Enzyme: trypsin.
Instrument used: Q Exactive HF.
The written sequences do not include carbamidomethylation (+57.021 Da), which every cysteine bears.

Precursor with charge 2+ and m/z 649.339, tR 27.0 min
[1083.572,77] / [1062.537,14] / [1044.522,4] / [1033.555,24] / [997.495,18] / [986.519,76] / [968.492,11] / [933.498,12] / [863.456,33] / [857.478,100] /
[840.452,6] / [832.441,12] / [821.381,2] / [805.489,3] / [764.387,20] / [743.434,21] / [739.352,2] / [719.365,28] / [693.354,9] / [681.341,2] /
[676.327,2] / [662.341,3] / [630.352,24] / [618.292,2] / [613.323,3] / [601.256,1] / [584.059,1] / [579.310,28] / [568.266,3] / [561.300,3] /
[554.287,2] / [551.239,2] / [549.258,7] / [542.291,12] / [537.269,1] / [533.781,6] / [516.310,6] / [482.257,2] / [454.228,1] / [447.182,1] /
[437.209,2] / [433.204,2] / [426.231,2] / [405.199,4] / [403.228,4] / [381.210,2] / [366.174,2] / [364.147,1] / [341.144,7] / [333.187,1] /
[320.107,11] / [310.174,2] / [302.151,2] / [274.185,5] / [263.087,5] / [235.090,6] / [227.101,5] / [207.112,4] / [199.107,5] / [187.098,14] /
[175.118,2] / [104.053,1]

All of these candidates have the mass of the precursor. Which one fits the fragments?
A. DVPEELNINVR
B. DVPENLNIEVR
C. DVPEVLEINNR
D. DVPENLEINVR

Answer: B

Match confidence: almost certain, 99%
Explained peaks: 857.478 y7 | 1083.572 y9 | 986.519 y8 | 630.352 y5 | 743.434 y6 | 542.291 y9 2+ | 341.144 internal-PEN | 533.781 y9-NH3 2+ | 840.452 y7-NH3 | 516.310 y4 | 199.107 internal-PE-CO | 227.101 internal-PE | 274.185 y2 | 403.228 y3 | 568.266 internal-PENLN | 613.323 y5-NH3 | 175.118 y1 | 454.228 internal-PENL